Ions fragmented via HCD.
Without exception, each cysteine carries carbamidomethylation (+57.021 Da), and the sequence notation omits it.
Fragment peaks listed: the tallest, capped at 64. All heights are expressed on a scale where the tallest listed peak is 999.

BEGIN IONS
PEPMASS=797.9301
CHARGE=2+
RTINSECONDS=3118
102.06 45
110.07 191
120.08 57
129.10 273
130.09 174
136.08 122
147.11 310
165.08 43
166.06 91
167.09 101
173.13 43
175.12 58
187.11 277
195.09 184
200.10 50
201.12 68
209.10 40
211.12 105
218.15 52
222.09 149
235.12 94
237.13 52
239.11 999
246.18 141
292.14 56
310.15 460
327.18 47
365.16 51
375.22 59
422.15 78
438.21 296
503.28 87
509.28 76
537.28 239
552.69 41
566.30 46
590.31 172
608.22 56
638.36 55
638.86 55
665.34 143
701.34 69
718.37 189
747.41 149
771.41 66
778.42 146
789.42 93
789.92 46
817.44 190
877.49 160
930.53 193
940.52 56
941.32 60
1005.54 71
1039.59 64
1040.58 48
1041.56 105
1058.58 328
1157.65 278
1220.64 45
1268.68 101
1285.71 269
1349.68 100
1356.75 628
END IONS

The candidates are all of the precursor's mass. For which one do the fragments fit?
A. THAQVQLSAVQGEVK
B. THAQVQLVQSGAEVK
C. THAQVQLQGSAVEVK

It's B: THAQVQLVQSGAEVK.

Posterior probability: 99%
Ions assigned: 102.06 is E immonium, 110.07 is H immonium, 129.10 is y1-18, 130.09 is y1-17, 147.11 is y1, 200.10 is int(AQ), 209.10 is int(HA), 211.12 is a2, 239.11 is b2, 246.18 is y2, 292.14 is b3-18, 310.15 is b3, 375.22 is y3, 438.21 is b4, 503.28 is y5, 509.28 is a5, 537.28 is b5, 566.30 is b11-18^2, 590.31 is y6, 665.34 is b6, 701.34 is y7-17, 718.37 is y7, 747.41 is y14^2, 778.42 is b7, 789.42 is parent-17^2, 817.44 is y8, 877.49 is b8, 930.53 is y9, 1005.54 is b9, 1040.58 is y10-18, 1041.56 is y10-17, 1058.58 is y10, 1157.65 is y11, 1220.64 is b12, 1268.68 is y12-17, 1285.71 is y12, 1349.68 is b13, 1356.75 is y13